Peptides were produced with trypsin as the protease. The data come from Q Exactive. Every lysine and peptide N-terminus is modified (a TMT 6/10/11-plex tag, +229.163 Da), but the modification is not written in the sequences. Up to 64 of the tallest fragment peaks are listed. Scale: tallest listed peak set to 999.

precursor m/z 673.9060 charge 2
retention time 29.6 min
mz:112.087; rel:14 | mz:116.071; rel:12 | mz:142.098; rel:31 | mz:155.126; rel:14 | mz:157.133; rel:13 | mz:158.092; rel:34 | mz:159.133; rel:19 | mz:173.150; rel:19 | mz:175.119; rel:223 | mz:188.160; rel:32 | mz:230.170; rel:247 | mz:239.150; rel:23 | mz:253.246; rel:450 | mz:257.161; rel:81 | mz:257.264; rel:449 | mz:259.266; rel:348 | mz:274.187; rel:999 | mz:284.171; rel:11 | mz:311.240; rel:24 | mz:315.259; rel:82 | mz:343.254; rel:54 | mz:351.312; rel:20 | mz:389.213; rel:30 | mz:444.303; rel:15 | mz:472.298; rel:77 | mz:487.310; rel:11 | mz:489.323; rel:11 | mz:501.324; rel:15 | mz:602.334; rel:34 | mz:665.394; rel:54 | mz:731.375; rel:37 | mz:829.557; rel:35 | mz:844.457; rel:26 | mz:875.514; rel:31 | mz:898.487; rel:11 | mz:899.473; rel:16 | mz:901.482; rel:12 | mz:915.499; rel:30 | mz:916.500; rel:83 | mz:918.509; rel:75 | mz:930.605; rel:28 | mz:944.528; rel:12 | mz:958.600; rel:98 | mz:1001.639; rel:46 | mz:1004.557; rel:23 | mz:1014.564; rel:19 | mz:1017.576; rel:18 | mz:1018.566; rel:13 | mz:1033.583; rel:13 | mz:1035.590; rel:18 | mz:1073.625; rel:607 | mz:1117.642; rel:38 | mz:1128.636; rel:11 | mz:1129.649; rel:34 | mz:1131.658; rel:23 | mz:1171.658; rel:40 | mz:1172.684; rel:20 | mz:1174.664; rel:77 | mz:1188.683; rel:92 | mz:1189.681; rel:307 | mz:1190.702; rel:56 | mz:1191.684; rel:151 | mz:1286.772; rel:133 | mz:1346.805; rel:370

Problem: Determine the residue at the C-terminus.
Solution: Arginine, written R.

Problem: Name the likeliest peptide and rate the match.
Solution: {"IEKEDVR": "99%"}

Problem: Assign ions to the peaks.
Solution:
175.119 → y1+ +R
274.187 → y2+ +V
389.213 → y3+ +D
875.514 → y5+ +KE
1004.557 → y6+ +E
343.254 → b1+ +I
472.298 → b2+ +E
829.557 → b3+ +K
958.600 → b4+ +E
1073.625 → b5+ +D
1172.684 → b6+ +V
158.092 → y1-NH3+
257.161 → y2-NH3+
315.259 → a1+
444.303 → a2+
930.605 → a4+
665.394 → precursor-NH3++
1346.805 → precursor+
487.310 → int EK
602.334 → int KED
731.375 → int EKED
112.087 → Imm-R-NH3
230.170 → tag ion

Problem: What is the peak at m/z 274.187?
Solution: The signal at m/z 274.187 corresponds to y2+, namely the last 2 residues (VR), charge 1+.

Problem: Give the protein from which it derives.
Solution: p54 protein (p54, O49927, Pisum sativum), residues 266 to 272.

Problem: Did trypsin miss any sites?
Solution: 1; cleavage was missed after K3.

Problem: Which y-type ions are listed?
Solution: y1, y2, y3, y5 and y6.